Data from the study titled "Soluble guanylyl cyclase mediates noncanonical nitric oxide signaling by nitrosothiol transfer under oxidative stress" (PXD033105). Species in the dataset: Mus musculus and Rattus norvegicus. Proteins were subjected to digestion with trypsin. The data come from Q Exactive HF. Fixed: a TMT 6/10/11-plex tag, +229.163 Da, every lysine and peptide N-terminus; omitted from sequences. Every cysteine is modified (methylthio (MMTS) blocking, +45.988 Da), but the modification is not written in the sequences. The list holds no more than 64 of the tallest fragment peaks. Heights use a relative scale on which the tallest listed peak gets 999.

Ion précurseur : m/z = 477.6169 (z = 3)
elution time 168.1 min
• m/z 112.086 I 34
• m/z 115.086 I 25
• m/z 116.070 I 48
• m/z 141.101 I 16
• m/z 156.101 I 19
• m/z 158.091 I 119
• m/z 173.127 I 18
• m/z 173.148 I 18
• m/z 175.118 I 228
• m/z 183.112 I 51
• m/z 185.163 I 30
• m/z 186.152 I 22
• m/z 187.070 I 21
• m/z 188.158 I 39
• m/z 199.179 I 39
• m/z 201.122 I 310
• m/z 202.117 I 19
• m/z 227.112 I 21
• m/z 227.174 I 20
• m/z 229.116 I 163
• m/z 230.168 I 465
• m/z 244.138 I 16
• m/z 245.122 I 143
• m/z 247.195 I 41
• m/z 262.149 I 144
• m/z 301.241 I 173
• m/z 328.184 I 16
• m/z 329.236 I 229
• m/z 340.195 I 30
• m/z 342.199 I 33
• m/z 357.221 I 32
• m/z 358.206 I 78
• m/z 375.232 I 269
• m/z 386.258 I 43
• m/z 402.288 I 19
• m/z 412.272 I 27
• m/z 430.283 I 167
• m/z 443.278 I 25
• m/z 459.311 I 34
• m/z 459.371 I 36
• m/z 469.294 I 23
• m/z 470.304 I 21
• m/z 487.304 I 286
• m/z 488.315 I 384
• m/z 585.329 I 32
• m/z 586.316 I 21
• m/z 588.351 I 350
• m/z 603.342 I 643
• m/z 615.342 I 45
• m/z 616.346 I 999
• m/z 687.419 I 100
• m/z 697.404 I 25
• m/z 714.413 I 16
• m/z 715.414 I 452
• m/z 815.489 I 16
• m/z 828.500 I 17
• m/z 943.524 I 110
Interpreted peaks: [(175.118, "y1"), (262.149, "y2"), (375.232, "y3"), (488.315, "y4"), (603.342, "y5"), (815.489, "y7"), (329.236, "b1"), (430.283, "b2"), (487.304, "b3"), (616.346, "b4"), (715.414, "b5"), (828.500, "b6"), (943.524, "b7"), (158.091, "y1-NH3"), (244.138, "y2-H2O"), (245.122, "y2-NH3"), (357.221, "y3-H2O"), (358.206, "y3-NH3"), (470.304, "y4-H2O"), (585.329, "y5-H2O"), (586.316, "y5-NH3"), (412.272, "b2-H2O"), (469.294, "b3-H2O"), (697.404, "b5-H2O"), (301.241, "a1"), (402.288, "a2"), (459.311, "a3"), (588.351, "a4"), (687.419, "a5"), (173.127, "internal LS-CO"), (183.112, "internal LS-H2O"), (187.070, "internal GE"), (199.179, "internal IL-CO"), (201.122, "internal LS"), (227.174, "internal IL"), (229.116, "internal EV"), (328.184, "internal VLD"), (342.199, "internal EVL"), (112.086, "immonium R-NH3"), (230.168, "intact tag")]
Sequence: VTGEVLDILSR - firm
PTMs: only the fixed ones; Formula: C60[13C]4H112N15[15N]O20; Mass error: -3.8 ppm; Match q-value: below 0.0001; Neutral mass: 1429.829 Da; Order not fixed by the main ion series: none